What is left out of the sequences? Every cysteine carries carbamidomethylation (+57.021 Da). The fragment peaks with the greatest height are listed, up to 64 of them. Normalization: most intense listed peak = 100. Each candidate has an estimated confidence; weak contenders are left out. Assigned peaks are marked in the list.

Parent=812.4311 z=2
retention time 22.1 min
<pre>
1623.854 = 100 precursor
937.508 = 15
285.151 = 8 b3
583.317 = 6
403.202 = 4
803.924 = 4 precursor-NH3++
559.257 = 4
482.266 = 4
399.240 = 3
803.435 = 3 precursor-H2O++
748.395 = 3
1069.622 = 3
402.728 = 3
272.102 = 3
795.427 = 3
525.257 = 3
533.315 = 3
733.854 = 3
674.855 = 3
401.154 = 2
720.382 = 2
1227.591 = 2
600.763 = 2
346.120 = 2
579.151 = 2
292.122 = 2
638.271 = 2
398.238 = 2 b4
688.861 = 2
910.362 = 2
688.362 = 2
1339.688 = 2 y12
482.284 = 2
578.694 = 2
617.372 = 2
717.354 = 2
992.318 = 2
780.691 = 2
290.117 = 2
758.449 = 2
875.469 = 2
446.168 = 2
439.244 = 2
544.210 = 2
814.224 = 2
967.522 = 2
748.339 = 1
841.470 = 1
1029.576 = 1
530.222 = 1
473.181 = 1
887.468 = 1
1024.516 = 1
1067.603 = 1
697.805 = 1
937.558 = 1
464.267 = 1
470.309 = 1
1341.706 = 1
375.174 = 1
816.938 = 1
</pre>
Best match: VQGIKLYM(ox)DGALGSR
Confidence: 0.60
Close rivals: none found

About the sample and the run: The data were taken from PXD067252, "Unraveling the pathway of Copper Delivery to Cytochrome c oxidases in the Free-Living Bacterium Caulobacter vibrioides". The sample is from Caulobacter vibrioides NA1000. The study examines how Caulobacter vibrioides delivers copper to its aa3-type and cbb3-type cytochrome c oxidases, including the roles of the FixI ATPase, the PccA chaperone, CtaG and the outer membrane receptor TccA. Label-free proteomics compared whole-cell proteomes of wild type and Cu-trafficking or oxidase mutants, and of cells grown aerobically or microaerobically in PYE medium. Sample conditions: strain: NA1000; material: whole cells. enzyme=trypsin. The data come from timsTOF Pro.